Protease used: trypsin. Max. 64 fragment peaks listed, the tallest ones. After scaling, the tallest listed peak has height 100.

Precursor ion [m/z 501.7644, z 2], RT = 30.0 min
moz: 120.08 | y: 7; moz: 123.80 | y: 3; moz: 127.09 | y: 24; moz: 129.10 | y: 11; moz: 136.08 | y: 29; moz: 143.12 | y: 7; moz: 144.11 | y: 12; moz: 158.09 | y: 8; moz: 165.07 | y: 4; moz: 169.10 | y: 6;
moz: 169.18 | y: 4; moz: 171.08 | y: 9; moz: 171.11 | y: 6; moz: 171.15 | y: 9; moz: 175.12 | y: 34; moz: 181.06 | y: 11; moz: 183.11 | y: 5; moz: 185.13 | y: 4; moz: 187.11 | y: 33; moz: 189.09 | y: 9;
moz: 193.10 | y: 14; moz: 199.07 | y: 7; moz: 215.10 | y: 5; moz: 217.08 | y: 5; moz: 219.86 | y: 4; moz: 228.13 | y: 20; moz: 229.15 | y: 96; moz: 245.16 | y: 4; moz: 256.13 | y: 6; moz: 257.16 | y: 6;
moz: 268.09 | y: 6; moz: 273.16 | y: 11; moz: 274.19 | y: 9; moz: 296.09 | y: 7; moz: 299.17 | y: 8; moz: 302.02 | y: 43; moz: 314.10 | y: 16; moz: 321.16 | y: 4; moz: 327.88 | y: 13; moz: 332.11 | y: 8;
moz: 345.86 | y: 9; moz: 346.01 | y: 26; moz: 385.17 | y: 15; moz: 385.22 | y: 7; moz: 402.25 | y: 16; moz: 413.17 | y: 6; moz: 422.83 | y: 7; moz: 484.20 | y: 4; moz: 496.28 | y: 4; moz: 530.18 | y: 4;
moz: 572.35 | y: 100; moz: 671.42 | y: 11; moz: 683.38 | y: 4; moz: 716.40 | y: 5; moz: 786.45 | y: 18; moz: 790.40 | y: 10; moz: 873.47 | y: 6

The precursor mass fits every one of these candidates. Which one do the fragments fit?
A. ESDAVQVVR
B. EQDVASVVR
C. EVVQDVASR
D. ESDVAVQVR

ESDVAVQVR, candidate D. The b and y ion matches total 7 for A, 3 for B, 2 for C and 9 for D.

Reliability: very strong
Peak annotations:
158.09	y1-NH3
175.12	y1
189.09	a2
199.07	b2-H2O
217.08	b2
257.16	y2-NH3
274.19	y2
299.17	int AVQ
314.10	b3-H2O
332.11	b3
385.22	y3-NH3
402.25	y3
413.17	b4-H2O
484.20	b5-H2O
572.35	y5
671.42	y6
786.45	y7
873.47	y8